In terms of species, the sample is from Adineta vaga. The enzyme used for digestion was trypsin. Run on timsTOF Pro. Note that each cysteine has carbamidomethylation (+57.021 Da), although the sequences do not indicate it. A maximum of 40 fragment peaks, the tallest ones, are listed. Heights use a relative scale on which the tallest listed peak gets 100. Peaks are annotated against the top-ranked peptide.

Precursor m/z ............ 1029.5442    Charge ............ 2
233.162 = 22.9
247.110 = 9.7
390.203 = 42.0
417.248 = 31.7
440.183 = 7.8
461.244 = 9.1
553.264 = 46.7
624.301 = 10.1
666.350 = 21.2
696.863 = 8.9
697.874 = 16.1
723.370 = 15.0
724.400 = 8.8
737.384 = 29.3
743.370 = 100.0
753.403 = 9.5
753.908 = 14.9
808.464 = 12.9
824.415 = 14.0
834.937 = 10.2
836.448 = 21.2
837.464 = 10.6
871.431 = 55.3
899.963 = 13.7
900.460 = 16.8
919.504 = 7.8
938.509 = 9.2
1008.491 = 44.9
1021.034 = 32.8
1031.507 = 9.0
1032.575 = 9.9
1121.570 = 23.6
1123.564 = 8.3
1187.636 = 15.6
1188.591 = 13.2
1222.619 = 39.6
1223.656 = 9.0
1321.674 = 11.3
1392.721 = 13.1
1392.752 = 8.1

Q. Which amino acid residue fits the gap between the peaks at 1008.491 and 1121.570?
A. It works out to 113.079, which fits leucine or isoleucine (L/I) (residue mass 113.084).

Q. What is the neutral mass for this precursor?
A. 2057.074 Da [(m/z − 1.00728) × 2].

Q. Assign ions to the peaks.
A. [(417.25, "y3 +LER"), (743.37, "y6 +PND"), (871.43, "y7 +Q"), (1008.49, "y8 +H"), (1121.57, "y9 +L"), (1222.62, "y10 +T"), (1321.67, "y11 +V"), (1392.72, "y12 +A"), (696.86, "y12++"), (753.40, "y13++ +I"), (834.94, "y14++ +Y"), (390.20, "b3 +LFE"), (553.26, "b4 +Y"), (666.35, "b5 +I"), (737.38, "b6 +A"), (836.45, "b7 +V"), (1187.64, "b10 +TLH"), (919.50, "b8-H2O"), (1032.58, "b9-H2O"), (697.87, "b12-H2O++"), (233.16, "a2"), (808.46, "a7"), (1021.03, "parent-NH3++"), (440.18, "FEY internal"), (753.91, "y13++ isotope")]

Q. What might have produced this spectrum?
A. LFEYIAVTLHQPNDLER (99%)

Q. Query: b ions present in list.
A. b3, b4, b5, b6, b7 and b10.

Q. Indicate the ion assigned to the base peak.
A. What appears at m/z 743.370 is y6, namely the last 6 residues (PNDLER), charge 1+.

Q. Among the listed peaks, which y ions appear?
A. y3, y6, y7, y8, y9, y10, y11, y12, y13 and y14.